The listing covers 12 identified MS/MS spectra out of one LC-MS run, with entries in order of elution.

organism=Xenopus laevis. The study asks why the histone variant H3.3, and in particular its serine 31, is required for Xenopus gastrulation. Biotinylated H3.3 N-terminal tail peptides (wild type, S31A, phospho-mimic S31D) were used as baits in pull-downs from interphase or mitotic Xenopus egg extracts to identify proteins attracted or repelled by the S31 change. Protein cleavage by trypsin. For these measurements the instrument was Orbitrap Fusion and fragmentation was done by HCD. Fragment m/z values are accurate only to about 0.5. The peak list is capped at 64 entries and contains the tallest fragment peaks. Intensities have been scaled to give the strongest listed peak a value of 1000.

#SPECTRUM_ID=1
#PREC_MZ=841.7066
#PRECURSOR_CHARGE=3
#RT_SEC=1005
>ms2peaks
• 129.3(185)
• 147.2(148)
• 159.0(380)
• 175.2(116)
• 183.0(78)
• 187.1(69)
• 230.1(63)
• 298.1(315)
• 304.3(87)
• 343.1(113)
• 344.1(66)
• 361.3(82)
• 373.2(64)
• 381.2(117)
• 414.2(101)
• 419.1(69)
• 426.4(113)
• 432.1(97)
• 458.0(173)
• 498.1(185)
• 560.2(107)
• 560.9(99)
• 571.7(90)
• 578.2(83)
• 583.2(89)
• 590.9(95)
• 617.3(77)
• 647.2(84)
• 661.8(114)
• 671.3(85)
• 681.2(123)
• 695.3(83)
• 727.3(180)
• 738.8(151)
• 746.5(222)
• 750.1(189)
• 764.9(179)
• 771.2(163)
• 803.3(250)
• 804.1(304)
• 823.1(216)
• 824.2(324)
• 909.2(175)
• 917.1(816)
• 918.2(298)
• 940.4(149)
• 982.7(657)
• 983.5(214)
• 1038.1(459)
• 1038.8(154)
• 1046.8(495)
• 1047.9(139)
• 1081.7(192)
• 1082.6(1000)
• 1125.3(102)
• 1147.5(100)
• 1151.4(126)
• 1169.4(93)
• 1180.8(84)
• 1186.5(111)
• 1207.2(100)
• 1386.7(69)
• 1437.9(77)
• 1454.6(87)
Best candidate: SSWAQMNINSNNQSGTNNRDER, 90%
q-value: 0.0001
Fragment assignments:
  917.1 y16(2+)
  982.7 y17(2+)
  1046.8 y18(2+)
  159.0 imm. W
  803.3 y6
  746.5 y13(2+)
  498.1 y13(3+)
  909.2 b17-H2O(2+)
  738.8 b13(2+)
  147.2 a2
  175.2 y1 or b2
  343.1 b3-H2O
  560.2 b5
  414.2 b4-H2O
  432.1 b4
  304.3 y2
  671.3 y5-H2O
  361.3 b3
  617.3 b11(2+)
  419.1 y3
  1386.7 y12-H2O

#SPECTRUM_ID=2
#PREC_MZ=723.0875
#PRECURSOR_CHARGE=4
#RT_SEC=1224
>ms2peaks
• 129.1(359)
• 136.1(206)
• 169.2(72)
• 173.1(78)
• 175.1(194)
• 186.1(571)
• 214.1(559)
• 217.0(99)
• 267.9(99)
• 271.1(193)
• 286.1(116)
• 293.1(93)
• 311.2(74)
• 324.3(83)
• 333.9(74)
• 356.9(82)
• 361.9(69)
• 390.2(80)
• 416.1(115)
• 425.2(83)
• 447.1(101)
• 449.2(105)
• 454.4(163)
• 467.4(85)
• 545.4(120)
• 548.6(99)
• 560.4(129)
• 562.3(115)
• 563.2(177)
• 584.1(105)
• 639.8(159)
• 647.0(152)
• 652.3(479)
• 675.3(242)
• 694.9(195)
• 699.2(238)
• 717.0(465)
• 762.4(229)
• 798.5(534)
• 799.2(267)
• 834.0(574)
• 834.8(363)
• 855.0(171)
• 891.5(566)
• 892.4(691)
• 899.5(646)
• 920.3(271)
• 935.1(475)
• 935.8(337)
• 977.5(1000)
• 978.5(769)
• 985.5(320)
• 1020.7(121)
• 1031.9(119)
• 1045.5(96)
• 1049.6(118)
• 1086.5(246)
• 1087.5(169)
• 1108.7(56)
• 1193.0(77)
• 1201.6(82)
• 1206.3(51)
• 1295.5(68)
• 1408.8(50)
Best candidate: YREILSSATSDAYENQEEREQSQR, 99%
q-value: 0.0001
Fragment assignments:
  834.0 y13(2+)
  891.5 y14(2+)
  798.5 y12(2+)
  652.3 y10(2+)
  935.1 y15(2+)
  717.0 y11(2+)
  985.5 y16(2+)
  920.3 b8
  675.3 b5
  762.4 b6
  136.1 imm. Y
  175.1 y1
  286.1 y2-NH3
  562.3 b4
  449.2 b3
  324.3 y5(2+)
  425.2 b7(2+)
  390.2 y3
  1108.7 b10
  1206.3 b11-NH3

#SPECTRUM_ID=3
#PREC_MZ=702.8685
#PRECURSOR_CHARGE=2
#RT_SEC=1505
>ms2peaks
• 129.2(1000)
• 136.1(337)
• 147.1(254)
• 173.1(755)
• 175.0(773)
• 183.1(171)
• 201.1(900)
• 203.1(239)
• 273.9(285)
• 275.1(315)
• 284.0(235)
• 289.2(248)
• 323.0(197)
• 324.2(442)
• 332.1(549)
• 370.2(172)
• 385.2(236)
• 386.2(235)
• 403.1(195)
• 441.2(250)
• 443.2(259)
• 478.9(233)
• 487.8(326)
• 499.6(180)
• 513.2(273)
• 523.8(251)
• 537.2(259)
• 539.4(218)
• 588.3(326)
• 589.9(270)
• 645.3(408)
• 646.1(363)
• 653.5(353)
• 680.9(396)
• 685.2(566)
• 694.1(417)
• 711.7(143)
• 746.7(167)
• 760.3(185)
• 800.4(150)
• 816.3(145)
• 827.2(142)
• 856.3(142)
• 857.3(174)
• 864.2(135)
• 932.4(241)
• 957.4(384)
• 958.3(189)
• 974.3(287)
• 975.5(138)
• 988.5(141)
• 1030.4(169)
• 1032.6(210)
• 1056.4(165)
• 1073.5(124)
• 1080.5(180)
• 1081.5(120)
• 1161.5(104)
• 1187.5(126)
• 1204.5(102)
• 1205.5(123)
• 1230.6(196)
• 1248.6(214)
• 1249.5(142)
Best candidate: TVMVTLDEANRR, 98%
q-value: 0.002
Fragment assignments:
  201.1 b2
  175.0 y1
  173.1 a2
  332.1 b3
  694.1 precursor-H2O(2+)
  645.3 y5 or b6
  957.4 y8-NH3
  487.8 y8(2+)
  537.2 y9(2+)
  932.4 a9
  1230.6 b11
  958.3 y8-NH3 iso1
  760.3 y6 or b7
  183.1 b2-H2O
  1056.4 b10-H2O or y9-NH3
  1187.5 y10-NH3
  1073.5 y9
  1204.5 y10

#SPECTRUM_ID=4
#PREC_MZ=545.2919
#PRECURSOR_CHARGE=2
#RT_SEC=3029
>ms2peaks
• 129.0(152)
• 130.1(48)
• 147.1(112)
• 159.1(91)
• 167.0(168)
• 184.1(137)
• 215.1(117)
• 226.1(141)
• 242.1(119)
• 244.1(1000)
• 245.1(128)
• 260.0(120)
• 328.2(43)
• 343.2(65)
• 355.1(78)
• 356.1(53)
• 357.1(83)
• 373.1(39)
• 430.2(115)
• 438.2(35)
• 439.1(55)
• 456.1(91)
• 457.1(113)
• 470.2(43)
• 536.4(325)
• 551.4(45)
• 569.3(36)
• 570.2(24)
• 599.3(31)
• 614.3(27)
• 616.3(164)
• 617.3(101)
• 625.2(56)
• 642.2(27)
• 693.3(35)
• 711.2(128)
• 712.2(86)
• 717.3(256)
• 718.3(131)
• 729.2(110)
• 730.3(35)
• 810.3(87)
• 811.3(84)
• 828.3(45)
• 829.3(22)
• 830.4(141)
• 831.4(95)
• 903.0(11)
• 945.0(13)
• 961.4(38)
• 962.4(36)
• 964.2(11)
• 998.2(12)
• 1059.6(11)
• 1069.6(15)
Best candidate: QMITWSVPK, 99%
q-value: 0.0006
Fragment assignments:
  244.1 y2
  536.4 precursor-H2O(2+)
  717.3 y6
  616.3 y5
  129.0 y1-H2O
  226.1 y2-H2O
  830.4 y7
  718.3 y6 iso1
  260.0 b2
  242.1 b2-H2O
  430.2 y4
  457.1 b4-NH3
  147.1 y1
  729.2 b6-H2O
  831.4 y7 iso1
  456.1 b4-H2O
  159.1 imm. W
  355.1 b3-H2O
  343.2 y3
  828.3 b7-H2O
  373.1 b3
  961.4 y8
  599.3 y5-NH3
  642.2 b5-H2O

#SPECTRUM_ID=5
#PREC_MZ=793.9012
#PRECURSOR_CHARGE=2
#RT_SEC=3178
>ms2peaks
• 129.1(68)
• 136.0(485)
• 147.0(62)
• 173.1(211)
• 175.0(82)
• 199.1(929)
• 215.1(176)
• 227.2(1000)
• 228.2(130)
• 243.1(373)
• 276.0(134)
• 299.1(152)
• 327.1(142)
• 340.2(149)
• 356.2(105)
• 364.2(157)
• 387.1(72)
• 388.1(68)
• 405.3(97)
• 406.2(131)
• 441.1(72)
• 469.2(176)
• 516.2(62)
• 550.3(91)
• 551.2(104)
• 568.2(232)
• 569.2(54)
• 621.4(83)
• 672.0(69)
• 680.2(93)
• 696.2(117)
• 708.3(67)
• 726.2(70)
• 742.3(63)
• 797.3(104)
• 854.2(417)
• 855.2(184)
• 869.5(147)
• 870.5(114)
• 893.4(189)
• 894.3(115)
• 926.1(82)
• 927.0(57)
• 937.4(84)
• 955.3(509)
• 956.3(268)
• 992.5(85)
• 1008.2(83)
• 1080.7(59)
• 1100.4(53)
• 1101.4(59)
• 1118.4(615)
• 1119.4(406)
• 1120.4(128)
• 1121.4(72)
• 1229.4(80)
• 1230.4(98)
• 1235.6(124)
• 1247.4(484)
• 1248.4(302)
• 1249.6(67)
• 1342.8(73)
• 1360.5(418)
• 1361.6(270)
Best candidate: LLLEYTGTQYEEK, 99%
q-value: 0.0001
Fragment assignments:
  227.2 b2
  199.1 a2
  1118.4 y9
  955.3 y8
  136.0 imm. Y
  1247.4 y10
  1360.5 y11
  854.2 y7
  1119.4 y9 iso1
  1248.4 y10 iso1
  1361.6 y11 iso1
  956.3 y8 iso1
  568.2 y4
  855.2 y7 iso1
  469.2 b4
  340.2 b3
  276.0 y2
  696.2 y5
  797.3 y6
  1230.4 y10-NH3
  937.4 y8-H2O
  1229.4 y10-H2O
  387.1 y3-H2O
  441.1 a4
  129.1 y1-H2O
  147.0 y1
  1101.4 y9-NH3
  569.2 y4 iso1
  1100.4 y9-H2O

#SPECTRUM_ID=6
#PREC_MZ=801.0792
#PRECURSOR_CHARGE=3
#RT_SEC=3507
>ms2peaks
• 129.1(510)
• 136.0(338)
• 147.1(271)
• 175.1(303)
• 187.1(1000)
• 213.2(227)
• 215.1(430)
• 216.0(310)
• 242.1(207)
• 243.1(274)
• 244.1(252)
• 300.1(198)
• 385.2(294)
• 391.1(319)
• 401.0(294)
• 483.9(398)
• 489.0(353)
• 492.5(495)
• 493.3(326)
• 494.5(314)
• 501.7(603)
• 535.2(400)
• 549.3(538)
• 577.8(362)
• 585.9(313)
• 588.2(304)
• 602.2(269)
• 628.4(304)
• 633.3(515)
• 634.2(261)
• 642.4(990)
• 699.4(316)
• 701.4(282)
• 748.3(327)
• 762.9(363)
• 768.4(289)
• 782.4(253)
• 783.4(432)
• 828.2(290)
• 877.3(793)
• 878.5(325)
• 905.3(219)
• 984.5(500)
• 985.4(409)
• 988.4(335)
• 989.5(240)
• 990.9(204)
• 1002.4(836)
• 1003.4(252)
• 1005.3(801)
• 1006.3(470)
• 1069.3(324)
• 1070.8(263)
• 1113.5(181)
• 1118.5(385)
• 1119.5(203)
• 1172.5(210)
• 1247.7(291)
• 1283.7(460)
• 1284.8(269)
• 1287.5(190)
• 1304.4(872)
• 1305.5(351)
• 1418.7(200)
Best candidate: KIRELESQIGELQEDLESER, 99%
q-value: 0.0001
Fragment assignments:
  642.4 b11(2+)
  1304.4 y11
  1002.4 y17(2+)
  1005.3 y8
  877.3 y7
  549.3 b9(2+)
  633.3 y5
  984.5 b8
  1006.3 y8 iso1
  1283.7 b11
  1118.5 y9
  762.9 b13(2+)
  577.8 b10(2+)
  1305.5 y11 iso1
  748.3 y6
  878.5 y7 iso1
  391.1 y3
  699.4 b12(2+)
  175.1 y1
  385.2 b6(2+)
  1247.7 y10
  1284.8 b11 iso1
  634.2 y5 iso1
  242.1 b2
  1119.5 y9 iso1
  1287.5 y11-NH3

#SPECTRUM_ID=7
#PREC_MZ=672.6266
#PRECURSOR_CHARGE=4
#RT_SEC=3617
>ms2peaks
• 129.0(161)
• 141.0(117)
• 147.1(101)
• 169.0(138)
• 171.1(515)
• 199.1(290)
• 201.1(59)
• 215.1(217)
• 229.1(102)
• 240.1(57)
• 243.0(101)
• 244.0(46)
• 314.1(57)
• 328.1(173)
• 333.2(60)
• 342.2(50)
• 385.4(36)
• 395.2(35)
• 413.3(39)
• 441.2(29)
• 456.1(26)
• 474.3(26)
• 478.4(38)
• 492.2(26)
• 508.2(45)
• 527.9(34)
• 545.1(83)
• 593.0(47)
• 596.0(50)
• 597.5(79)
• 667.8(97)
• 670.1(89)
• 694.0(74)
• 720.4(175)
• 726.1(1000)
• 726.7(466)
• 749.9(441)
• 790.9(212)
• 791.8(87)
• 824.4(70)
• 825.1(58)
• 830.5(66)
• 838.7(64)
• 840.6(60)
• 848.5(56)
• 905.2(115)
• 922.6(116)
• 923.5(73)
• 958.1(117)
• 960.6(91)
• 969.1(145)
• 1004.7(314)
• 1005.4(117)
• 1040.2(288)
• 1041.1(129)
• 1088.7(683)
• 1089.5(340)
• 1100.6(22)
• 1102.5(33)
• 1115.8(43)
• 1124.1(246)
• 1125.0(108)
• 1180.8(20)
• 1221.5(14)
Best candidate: VVEIAPAAQLDLQLRDRLTHDSVK, 99%
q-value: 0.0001
Fragment assignments:
  1088.7 y19(2+)
  171.1 a2
  749.9 y20(3+)
  1004.7 y17(2+)
  199.1 b2
  1040.2 y18(2+)
  1124.1 y20(2+)
  790.9 y13(2+)
  328.1 b3
  129.0 y1-H2O
  969.1 y16(2+)
  905.2 y15(2+)
  229.1 y2-NH3
  147.1 y1
  694.0 y18(3+)
  333.2 y3
  848.5 y14(2+)
  413.3 a4
  478.4 y8(2+)
  527.9 y13(3+)
  441.2 b4

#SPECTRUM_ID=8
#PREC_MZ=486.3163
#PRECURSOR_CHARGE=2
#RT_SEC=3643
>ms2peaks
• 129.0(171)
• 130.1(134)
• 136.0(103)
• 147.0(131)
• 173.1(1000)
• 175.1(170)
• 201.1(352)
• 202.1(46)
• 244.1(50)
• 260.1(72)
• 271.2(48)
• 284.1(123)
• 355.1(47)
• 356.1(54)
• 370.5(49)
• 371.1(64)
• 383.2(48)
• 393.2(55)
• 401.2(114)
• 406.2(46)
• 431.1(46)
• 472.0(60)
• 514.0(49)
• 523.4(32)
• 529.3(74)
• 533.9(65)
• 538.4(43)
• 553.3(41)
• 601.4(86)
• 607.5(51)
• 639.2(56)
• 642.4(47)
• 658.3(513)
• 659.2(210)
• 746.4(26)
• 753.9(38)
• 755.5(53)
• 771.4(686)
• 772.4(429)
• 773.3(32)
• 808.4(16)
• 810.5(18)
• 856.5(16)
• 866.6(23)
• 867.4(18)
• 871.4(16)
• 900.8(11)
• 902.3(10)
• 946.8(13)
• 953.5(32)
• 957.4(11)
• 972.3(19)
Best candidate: TVIGSILLR, 99%
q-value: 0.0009
Fragment assignments:
  173.1 a2
  771.4 y7
  658.3 y6
  772.4 y7 iso1
  201.1 b2
  659.2 y6 iso1
  175.1 y1
  401.2 y3
  601.4 y5
  371.1 b4
  383.2 y3-H2O
  271.2 y2-NH3
  553.3 b6-H2O

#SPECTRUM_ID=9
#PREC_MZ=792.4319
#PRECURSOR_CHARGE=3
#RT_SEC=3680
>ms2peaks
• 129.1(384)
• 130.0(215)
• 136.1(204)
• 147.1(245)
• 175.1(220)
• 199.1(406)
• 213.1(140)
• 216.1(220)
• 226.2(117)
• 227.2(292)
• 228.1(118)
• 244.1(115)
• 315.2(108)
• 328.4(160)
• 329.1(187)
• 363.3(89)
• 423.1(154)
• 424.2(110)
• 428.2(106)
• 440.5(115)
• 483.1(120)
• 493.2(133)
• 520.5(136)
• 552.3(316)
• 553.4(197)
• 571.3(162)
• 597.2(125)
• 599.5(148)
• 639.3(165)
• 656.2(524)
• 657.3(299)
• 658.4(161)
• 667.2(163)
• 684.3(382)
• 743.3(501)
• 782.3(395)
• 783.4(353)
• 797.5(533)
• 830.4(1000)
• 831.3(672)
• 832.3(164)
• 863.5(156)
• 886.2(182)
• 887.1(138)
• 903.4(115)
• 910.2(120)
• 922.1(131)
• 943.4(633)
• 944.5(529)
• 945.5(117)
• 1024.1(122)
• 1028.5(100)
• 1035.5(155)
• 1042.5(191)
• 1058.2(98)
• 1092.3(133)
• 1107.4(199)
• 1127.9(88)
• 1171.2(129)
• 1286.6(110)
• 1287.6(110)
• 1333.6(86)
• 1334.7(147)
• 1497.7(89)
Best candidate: LLSKEPNPPIDEVISSPGVVER, 99%
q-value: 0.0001
Fragment assignments:
  830.4 y8
  831.3 y8 iso1
  943.4 y9
  797.5 y15(2+)
  656.2 y6
  743.3 y7
  199.1 a2
  782.3 b7
  227.2 b2
  175.1 y1
  1042.5 y10
  667.2 b12(2+)
  571.3 b5
  440.5 b8(2+)
  903.4 y17(2+)
  1286.6 y12
  1287.6 y12 iso1
  1333.6 b12

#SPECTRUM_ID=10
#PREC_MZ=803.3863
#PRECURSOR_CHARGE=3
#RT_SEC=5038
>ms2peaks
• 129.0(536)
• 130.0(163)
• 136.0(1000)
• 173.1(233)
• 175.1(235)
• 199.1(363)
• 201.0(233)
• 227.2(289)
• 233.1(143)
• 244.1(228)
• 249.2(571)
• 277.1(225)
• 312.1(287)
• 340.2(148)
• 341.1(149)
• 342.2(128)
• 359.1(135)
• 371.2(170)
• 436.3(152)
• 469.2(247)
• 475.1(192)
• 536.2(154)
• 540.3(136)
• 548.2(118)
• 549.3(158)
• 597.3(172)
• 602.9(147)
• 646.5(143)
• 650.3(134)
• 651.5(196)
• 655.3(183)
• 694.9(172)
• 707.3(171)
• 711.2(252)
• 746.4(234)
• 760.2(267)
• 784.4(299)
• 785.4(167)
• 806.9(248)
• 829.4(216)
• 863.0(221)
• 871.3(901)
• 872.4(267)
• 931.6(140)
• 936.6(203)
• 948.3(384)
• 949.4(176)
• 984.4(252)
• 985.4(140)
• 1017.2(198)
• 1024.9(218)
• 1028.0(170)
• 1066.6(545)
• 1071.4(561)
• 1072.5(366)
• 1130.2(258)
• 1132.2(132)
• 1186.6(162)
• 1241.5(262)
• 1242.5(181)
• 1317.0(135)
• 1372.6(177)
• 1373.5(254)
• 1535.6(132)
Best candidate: LYPELEQYMGLSLSEDEVHR, 99%
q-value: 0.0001
Fragment assignments:
  136.0 imm. Y
  871.3 y7
  249.2 a2
  1071.4 y9
  1066.6 y18(2+)
  1072.5 y9 iso1
  784.4 y6
  312.1 y2
  872.4 y7 iso1
  1241.5 y11
  984.4 y8
  175.1 y1
  277.1 b2
  655.3 y5
  1242.5 y11 iso1
  1372.6 y12
  785.4 y6 iso1
  536.2 y9(2+)
  436.3 y7(2+)
  985.4 y8 iso1
  540.3 y4
  1535.6 y13

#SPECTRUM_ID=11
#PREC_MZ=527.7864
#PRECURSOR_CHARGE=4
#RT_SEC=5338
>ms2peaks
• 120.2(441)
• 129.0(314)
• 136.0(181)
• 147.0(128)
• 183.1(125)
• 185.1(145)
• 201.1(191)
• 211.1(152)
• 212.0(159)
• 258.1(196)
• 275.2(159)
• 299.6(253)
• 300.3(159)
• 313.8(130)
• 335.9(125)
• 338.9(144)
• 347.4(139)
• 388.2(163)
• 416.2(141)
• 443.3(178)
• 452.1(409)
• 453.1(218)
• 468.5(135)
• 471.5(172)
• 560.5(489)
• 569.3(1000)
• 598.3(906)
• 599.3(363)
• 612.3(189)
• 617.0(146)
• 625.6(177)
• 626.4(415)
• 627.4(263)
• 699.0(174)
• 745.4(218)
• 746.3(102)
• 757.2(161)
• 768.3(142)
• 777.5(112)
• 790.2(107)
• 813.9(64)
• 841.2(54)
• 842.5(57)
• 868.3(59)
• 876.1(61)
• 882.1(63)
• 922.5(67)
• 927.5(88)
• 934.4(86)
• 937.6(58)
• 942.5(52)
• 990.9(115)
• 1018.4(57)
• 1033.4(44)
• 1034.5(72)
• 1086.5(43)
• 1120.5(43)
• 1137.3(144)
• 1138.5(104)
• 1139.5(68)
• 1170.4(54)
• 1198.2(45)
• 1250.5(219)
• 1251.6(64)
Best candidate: KDRFQDMTDILFPLIQK, 99%
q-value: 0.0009
Fragment assignments:
  569.3 b9(2+)
  598.3 y5
  560.5 b9-H2O(2+)
  120.2 imm. F
  599.3 y5 iso1
  129.0 y1-H2O
  299.6 y5(2+)
  1250.5 b10
  745.4 y6
  258.1 y2-NH3
  612.3 b15(3+)
  625.6 b10(2+)
  388.2 y3
  275.2 y2
  1137.3 b9
  147.0 y1
  990.9 y16(2+)
  790.2 b6
  1138.5 b9 iso1
  746.3 y6 iso1
  1251.6 b10 iso1
  1120.5 b9-NH3
  1086.5 y9

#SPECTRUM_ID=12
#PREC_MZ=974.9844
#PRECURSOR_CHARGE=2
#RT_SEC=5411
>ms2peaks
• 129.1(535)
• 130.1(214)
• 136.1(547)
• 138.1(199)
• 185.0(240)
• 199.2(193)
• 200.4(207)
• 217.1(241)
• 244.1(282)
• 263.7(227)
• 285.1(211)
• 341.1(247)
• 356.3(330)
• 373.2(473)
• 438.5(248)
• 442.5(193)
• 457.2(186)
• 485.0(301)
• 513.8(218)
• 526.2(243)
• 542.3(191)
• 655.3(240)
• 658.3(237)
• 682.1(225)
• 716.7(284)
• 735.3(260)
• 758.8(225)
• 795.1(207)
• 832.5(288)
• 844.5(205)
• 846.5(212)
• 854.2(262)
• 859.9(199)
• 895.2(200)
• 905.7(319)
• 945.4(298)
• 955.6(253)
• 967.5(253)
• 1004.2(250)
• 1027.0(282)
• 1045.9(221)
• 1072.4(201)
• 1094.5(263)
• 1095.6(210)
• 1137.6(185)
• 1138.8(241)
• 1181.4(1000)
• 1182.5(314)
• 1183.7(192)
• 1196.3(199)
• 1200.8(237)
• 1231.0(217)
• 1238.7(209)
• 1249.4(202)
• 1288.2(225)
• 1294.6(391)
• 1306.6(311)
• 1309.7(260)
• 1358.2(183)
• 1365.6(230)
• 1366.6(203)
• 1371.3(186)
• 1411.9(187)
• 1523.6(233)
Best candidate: AGGVVEAAISYTGDVADPTR, 90%
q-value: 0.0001
Fragment assignments:
  1181.4 y11
  136.1 imm. Y
  129.1 b2
  373.2 y3
  1294.6 y12
  1182.5 y11 iso1
  1094.5 y10
  655.3 b8
  658.3 y6
  1365.6 y13
  285.1 b4
  1095.6 y10 iso1
  1366.6 y13 iso1
  542.3 y5-NH3